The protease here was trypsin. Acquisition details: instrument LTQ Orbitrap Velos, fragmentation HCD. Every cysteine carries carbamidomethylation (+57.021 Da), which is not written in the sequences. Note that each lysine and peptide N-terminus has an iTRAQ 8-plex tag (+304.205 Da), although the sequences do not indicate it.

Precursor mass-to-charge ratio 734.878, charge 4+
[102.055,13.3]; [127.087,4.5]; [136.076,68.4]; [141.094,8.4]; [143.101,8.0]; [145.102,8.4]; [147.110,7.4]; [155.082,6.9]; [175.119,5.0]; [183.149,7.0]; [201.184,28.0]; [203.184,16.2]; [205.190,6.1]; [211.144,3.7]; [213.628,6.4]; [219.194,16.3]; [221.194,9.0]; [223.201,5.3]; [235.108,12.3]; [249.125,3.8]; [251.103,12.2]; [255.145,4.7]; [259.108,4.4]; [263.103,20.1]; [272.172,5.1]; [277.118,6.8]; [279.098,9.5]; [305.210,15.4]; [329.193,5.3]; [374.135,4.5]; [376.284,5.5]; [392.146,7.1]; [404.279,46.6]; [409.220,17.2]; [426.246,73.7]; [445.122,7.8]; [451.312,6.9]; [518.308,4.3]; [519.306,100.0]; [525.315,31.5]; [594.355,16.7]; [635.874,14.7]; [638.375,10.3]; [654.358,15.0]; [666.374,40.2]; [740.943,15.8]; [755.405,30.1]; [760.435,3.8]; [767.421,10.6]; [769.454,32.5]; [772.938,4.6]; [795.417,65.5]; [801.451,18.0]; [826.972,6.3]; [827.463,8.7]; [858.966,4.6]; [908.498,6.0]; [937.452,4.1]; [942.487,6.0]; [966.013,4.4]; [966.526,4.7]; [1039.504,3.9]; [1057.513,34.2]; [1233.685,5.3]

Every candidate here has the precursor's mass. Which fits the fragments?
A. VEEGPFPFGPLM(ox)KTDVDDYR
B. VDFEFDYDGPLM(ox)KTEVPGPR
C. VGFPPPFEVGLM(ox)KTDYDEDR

Candidate B, VDFEFDYDGPLM(ox)KTEVPGPR. b and y ions with a match: 2 for A, 18 for B and 2 for C.

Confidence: 99%
Annotation: E immonium (102.055), int GP-CO (127.087), Y immonium (136.076), int GP (155.082), y1 (175.119), int PL-CO (183.149), int PL (211.144), y4²⁺ (213.628), int DF-CO (235.108), int FE-CO (249.125), int DY-CO (251.103), y2-NH3 (255.145), int FE-H2O (259.108), int DF (263.103), y2 (272.172), int FE (277.118), int DY (279.098), whole tag (305.210), y3 (329.193), int DFE-H2O (374.135), a1 (376.284), int DFE (392.146), b1 (404.279), y4-NH3 (409.220), y4 (426.246), b2 (519.306), y5 (525.315), y8²⁺ (594.355), a3 (638.375), y6 (654.358), b3 (666.374), y11-CH4SO²⁺ (740.943), y7 (755.405), a4 (767.421), y12-CH4SO²⁺ (769.454), y11²⁺ (772.938), b4 (795.417), y12²⁺ (801.451), y13-CH4SO²⁺ (826.972), y13-CH4SO²⁺ M+1 (827.463), y13²⁺ (858.966), b5 (942.487), b6-H2O (1039.504), b6 (1057.513)